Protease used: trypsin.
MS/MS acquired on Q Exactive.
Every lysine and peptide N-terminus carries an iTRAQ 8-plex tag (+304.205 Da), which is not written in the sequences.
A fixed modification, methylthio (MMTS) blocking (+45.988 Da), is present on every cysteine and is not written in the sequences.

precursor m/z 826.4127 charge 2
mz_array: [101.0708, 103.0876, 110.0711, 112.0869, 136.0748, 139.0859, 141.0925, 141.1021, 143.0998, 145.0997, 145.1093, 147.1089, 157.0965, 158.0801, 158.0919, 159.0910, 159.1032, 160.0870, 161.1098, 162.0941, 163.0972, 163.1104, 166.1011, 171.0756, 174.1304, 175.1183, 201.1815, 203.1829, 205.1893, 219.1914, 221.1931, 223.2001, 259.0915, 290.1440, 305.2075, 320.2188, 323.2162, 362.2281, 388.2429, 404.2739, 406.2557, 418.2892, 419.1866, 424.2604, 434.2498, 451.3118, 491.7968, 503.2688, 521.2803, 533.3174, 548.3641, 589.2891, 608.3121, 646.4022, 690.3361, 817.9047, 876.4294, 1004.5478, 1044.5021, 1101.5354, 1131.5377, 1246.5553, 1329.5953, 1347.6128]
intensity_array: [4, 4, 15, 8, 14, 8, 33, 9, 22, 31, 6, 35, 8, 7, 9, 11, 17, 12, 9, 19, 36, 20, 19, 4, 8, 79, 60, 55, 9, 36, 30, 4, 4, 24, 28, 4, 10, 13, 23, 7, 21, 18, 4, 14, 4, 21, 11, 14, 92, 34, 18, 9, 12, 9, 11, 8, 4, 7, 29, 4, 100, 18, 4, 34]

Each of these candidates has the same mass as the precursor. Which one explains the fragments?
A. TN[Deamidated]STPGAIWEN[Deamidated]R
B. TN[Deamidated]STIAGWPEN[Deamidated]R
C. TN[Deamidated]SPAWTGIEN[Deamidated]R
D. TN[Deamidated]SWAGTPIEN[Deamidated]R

TN[Deamidated]SPAWTGIEN[Deamidated]R (C). Looking at matched b and y ions, we get 9 for A, 9 for B, 12 for C and 9 for D.

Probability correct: 99%
Peak labels: 112.0869: imm R-NH3; 158.0919: y1-NH3; 159.0910: imm W; 175.1183: y1; 290.1440: y2; 305.2075: tag ion; 406.2557: b1; 419.1866: y3; 503.2688: b2-H2O; 521.2803: b2; 589.2891: y5; 608.3121: b3; 690.3361: y6; 817.9047: parent-NH3(2+); 876.4294: y7; 1044.5021: y9; 1131.5377: y10; 1246.5553: y11